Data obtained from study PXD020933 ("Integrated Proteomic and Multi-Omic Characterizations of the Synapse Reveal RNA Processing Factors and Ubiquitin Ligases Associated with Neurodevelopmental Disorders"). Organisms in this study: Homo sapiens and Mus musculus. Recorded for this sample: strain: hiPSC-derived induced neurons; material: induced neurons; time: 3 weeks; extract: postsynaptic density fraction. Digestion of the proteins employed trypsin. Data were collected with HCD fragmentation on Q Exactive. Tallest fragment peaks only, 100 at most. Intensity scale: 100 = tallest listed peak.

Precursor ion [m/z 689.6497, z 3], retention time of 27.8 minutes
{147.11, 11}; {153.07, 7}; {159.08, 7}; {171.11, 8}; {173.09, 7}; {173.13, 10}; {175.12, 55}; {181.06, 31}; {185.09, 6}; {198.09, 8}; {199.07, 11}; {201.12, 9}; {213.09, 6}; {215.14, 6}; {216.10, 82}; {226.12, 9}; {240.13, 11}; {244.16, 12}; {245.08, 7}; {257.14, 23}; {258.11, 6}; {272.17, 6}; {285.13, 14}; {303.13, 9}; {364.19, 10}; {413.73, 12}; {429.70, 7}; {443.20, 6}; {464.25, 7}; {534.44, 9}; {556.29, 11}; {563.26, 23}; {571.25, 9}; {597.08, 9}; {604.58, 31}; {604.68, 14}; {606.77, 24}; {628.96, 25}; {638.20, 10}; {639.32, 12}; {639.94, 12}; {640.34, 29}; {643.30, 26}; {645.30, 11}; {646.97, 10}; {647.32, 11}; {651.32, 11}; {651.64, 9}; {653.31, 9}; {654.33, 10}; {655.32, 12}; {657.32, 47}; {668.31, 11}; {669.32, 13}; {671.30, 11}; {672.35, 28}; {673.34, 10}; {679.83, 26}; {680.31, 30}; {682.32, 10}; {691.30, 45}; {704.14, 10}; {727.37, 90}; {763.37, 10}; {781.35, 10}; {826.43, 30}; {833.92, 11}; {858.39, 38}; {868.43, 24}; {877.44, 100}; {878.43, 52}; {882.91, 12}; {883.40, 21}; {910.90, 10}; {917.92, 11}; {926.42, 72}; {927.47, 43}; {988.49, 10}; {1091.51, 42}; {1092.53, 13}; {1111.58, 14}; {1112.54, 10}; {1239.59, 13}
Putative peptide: SQSWSRGS[Phospho]PSTVSSSYKR
Confidence in the match: 85%
Not ruled out: SQSWS[Phospho]RGSPSTVSSSYKR [10%]
Positional isomers that this scan does not fully resolve.
Modifications: phosphorylation on S8; Mass error: +2.6 ppm; Bonds covered: 9 of 17; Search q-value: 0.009; Stretches of unproven order: S1-Q2, W4-R6, G7-S8, P9-S10, S14-K17
Fragment ions (top candidate):
- y16-H3PO4^2, 877.44
- y6, 727.37
- b2, 216.10
- y16^2, 926.42
- y1, 175.12
- b8-H3PO4, 858.39
- y7, 826.43
- y5, 640.34
- y10, 1111.58
- y7^2, 413.73
- y15^2, 882.91
- b2-NH3, 199.07
- y15-H3PO4^2, 833.92
- y16-NH3^2, 917.92
- y10^2, 556.29
- y12^2, 668.31
- y14-NH3^2, 781.35
- y6^2, 364.19
- b3, 303.13
- b2-H2O, 198.09
- y8^2, 464.25
- b8-H3PO4^2, 429.70